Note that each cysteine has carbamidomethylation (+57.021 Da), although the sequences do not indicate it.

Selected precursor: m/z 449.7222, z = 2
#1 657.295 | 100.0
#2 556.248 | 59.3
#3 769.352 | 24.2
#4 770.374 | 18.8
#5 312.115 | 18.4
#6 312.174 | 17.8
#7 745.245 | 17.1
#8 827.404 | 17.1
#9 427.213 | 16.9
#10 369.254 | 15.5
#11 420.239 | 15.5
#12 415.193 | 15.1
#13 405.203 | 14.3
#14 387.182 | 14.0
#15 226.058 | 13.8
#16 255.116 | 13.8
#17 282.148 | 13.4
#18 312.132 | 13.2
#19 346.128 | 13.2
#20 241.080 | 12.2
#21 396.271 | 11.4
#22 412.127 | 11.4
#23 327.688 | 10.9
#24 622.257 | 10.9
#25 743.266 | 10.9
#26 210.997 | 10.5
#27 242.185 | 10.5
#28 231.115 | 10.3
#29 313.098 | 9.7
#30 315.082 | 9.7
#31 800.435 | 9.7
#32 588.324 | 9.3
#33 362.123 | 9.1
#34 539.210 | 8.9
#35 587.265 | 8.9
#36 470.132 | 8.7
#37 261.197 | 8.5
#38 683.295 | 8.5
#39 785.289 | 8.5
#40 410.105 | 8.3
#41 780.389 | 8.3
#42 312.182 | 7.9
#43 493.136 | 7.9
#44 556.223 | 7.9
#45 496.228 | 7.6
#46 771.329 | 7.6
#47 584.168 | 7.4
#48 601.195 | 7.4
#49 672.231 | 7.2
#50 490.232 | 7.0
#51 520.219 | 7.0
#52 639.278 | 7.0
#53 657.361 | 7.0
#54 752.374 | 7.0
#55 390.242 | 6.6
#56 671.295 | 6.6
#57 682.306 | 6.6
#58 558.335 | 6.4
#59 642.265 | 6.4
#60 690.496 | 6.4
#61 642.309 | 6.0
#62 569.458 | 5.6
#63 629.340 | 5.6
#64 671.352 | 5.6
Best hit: AGLTEDHR
Match confidence: 0.99
Close rivals: none close
Modifications: none
Elemental formula: C36H59N13O14
Monoisotopic mass: 897.4304 Da
Matched intensity: 34%
Protein: Single domain receiver protein MrrA (mrrA, A0A0H3CCE3)
Location: 89-96
Species: Caulobacter vibrioides
Specificity: one end was not made by the enzyme
Residues the ladder does not order: H7-R8
What each peak is: 312.182 y2, 427.213 y3, 556.248 y4, 657.295 y5, 770.374 y6, 827.404 y7, 587.265 b6, 639.278 y5-18, 752.374 y6-18, 405.203 y7-18^2, 346.128 TED internal

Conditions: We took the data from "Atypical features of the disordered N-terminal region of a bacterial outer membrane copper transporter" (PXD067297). Source organism: Caulobacter vibrioides NA1000. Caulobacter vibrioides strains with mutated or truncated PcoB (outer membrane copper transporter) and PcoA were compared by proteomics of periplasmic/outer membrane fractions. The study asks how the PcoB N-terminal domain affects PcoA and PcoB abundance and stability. Protease for the digest: trypsin. The mass spectrometer used for acquisition was timsTOF Pro.